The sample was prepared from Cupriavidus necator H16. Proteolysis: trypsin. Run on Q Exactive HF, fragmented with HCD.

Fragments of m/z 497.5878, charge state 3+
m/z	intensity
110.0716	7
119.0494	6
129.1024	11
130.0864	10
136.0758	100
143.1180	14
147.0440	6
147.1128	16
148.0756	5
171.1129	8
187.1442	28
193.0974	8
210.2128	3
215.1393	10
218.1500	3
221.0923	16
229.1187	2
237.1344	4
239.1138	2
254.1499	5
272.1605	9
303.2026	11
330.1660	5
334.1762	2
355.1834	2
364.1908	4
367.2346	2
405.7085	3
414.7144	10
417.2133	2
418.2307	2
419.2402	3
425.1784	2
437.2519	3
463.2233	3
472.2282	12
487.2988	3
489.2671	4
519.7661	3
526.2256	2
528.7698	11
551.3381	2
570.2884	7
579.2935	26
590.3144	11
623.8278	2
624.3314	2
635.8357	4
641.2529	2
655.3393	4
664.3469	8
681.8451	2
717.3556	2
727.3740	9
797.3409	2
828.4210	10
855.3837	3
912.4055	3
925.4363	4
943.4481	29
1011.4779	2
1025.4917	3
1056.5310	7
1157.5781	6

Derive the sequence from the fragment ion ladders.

Taking the precursor at m/z 497.5878 with its charge of 3+, we get a neutral mass of 1489.742 Da.

From a start of water plus a proton (19.018), the y ions read from the C-terminal end:
y1 147.1128: +128.0950 = K
y ion 303.2026: +156.0898 = a gap that fits R, or G + V (order open)
y ion 418.2307: +115.0281 = D
y ion 489.2671: +71.0364 = A
y ion 590.3144: +101.0473 = T
y ion 727.3740: +137.0596 = H
y ion 828.4210: +101.0470 = T
y ion 943.4481: +115.0271 = D
y ion 1056.5310: +113.0829 = L/I
y ion 1157.5781: +101.0471 = T
MH+ - last y ion: 333.17 = a stretch that the mass alone does not identify

Here is the b series, read from the N-terminus and starting from a proton (1.007):
b2 221.0923: +220.0850 = a gap that fits G + Y (order open)
b3 334.1762: +113.0839 = L/I

From these steps alone: {220.0850}LTLDTHTAD{156.0898}K. Mass does not tell L from I, so L stands for either.

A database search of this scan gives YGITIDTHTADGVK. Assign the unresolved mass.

YG accounts for the 220.0850 gap (calc. 220.085).
GV accounts for the 156.0898 gap (calc. 156.090).
Peptide mass: 1489.741 Da (calculated).

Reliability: 99%
Fragment annotation: 110.0716 immonium H; 129.1024 y1-H2O; 130.0864 y1-NH3; 136.0758 immonium Y; 143.1180 int GI-CO; 147.1128 y1; 171.1129 int GI; 187.1442 int IT-CO; 193.0974 a2; 215.1393 int IT; 221.0923 b2; 229.1187 int ID; 239.1138 int TH; 254.1499 int GIT-H2O; 272.1605 int GIT; 303.2026 y3; 330.1660 int TID; 334.1762 b3; 355.1834 y7-H2O++; 364.1908 y7++; 405.7085 y8-H2O++; 414.7144 y8++; 417.2133 b4-H2O; 418.2307 y4; 425.1784 int HTAD; 463.2233 y9-H2O++; 472.2282 y9++; 489.2671 y5; 519.7661 y10-H2O++; 528.7698 y10++; 570.2884 y11-H2O++; 579.2935 y11++; 590.3144 y6; 635.8357 y12++; 655.3393 y13-H2O++; 664.3469 y13++; 727.3740 y7; 828.4210 y8; 925.4363 y9-H2O; 943.4481 y9; 1056.5310 y10; 1157.5781 y11